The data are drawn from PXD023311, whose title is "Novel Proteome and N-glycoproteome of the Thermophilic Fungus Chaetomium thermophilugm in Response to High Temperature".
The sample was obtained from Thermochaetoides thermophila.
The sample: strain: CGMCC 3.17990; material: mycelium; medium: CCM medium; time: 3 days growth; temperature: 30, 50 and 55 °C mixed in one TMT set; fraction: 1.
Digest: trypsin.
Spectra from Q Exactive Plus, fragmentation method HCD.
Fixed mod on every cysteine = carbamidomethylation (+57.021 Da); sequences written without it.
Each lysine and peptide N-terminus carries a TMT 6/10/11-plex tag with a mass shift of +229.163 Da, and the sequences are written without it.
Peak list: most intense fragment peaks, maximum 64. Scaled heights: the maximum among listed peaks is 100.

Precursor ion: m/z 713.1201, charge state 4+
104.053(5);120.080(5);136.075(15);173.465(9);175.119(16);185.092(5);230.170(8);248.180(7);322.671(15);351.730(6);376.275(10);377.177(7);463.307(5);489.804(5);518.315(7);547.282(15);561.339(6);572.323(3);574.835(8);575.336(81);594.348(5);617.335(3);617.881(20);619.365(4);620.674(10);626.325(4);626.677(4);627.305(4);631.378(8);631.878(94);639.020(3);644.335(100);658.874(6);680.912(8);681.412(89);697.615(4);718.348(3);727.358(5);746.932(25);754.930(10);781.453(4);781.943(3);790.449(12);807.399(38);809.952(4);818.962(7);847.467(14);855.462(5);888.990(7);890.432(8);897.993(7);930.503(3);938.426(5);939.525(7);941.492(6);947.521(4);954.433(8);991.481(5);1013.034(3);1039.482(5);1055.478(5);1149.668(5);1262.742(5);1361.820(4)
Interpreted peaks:
644.335: y6
631.878: b7++
681.412: b8++
575.336: b6++
807.399: y7
746.932: b9++
175.119: y1
322.671: y6++
136.075: immonium Y
547.282: y5
847.467: b12++
790.449: b10++
954.433: y8
230.170: whole tag
890.432: y8-CH4SO
818.962: b11++
518.315: b5++
888.990: b13-H2O++
377.177: y3
897.993: b13++
351.730: b2++
489.804: b4++
1055.478: y9
1149.668: b6
991.481: y9-CH4SO
1262.742: b7
104.053: immonium M
627.305: y6-NH3
1361.820: b8
626.325: y6-H2O
809.952: b11-H2O++
1013.034: b15-H2O++
Best candidate: KDLYGNIVMSGGTTM[Oxidation]YPGLSDR
Confidence: 99%
Modified residues: oxidation on M15
Chemical formula: C118[13C]8H203N29[15N]2O39S2
Theoretical neutral mass: 2848.4505 Da
Intensity explained: 76%
Source protein: Actin (CTHT_0062070, G0SE15)
Protein positions: 291-312
Neutral mass: 2848.451 Da
Order taken from the database: K1-D2, L3-Y4, G18-L19, S20-D21